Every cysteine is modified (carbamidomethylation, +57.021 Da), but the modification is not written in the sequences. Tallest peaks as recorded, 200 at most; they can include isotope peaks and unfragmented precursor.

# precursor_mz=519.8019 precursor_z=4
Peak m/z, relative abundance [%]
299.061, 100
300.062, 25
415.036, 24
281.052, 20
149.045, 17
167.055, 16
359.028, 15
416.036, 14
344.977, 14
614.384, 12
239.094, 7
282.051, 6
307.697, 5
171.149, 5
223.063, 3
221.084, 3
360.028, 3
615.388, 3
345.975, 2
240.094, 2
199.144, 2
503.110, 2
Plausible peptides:
1. VVITAADVLHSWAVPSLGIK | 60%
Measured neutral mass: 2075.178 Da
Identified fragments:
m/z 171.149: a2
m/z 199.144: b2
m/z 307.697: y6(2+)
m/z 614.384: y6
m/z 615.388: y6 iso1

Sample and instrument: Biological source: Nezara viridula. The sample: material: salivary glands; sex and stage: mature female; extract: soluble protein extract, trypsin digest. The peptides result from digestion with trypsin. MS instrument: Q Exactive Plus.